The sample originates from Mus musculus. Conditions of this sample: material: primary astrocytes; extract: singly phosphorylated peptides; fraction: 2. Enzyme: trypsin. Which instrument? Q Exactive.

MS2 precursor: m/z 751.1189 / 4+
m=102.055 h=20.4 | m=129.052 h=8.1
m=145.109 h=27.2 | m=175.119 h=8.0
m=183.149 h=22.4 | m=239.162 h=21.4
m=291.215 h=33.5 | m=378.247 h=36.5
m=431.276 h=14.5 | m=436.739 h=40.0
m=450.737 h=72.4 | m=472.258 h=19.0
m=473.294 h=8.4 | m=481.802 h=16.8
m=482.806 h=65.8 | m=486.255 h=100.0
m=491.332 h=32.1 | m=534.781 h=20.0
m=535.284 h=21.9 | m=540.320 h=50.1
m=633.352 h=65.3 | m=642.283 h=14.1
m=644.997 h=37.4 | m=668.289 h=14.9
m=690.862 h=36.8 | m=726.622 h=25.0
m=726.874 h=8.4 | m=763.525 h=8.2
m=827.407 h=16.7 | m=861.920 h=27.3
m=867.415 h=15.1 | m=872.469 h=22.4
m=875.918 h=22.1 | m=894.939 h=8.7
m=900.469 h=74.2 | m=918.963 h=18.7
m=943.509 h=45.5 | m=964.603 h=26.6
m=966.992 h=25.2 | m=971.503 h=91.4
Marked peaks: 486.255 b8++; 971.503 b8; 900.469 b7; 450.737 b7++; 482.806 y6++; 633.352 y9++; 540.320 y7++; 943.509 a8; 690.862 y10++; 378.247 y2; 291.215 y1; 491.332 y3; 861.920 y14-H3PO4++; 145.109 cleaved tag; 964.603 y6; 966.992 y16-H3PO4++; 726.622 precursor-H3PO4++++; 872.469 a7; 535.284 b9++ M+1; 102.055 imm E; 534.781 b9++; 827.407 y13++; 726.874 precursor-H3PO4++++ M+1; 473.294 b3; 763.525 y4
Proposed peptide: [iTRAQ4plex]-TARPNSEAPLS[Phospho]GSEDADDSNK[iTRAQ4plex]LSK[iTRAQ4plex], probability 0.75; or [iTRAQ4plex]-TARPNSEAPLSGS[Phospho]EDADDSNK[iTRAQ4plex]LSK[iTRAQ4plex], probability 0.25
Too few site-determining ions to place the modification firmly.
Protein match: Eukaryotic translation initiation factor 5B (Eif5b, Q05D44); Protein's organism: Mus musculus; Measured neutral mass: 3000.446 Da